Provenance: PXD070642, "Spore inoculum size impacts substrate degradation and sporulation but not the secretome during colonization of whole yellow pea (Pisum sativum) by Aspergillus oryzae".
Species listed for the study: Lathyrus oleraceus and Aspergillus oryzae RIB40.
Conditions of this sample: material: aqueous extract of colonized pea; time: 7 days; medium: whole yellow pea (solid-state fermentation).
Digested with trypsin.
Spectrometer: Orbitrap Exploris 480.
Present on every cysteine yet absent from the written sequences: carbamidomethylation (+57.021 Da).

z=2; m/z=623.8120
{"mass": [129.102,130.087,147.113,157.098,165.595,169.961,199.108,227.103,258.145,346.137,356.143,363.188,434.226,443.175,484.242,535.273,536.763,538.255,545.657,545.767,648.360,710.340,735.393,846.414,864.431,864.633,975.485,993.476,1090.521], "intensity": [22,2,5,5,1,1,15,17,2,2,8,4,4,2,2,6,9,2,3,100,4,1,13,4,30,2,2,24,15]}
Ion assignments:
* 147.113 = y1+ +K
* 363.188 = y3+ +SE
* 434.226 = y4+ +A
* 535.273 = y5+ +T
* 648.360 = y6+ +L
* 735.393 = y7+ +S
* 864.431 = y8+ +E
* 993.476 = y9+ +E
* 1090.521 = y10+ +P
* 545.767 = y10++
* 157.098 = b2+ +GV
* 130.087 = y1-NH3+
* 258.145 = y2-H2O+
* 846.414 = y8-H2O+
* 536.763 = y10-H2O++
* 129.102 = a2+
* 199.108 = PE-CO internal
* 227.103 = PE internal
* 356.143 = PEE internal
Peptide: GVPEESLTASEK
Est. probability: 0.99
Competing matches: none in contention
Mods: none | Chemical formula: C52H87N13O22 | Calculated monoisotopic mass: 1245.6089 Da | Error: +0.5 ppm | Cleavages seen: 9 of 11 | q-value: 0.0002 | Protein match: DNA, SC005 (AO090005001384, Q2UQ56) | Protein positions: 221-232 | Protein's organism: Aspergillus oryzae | Measured neutral mass: 1245.609 Da | Order taken from the database: G1-V2, S10-E11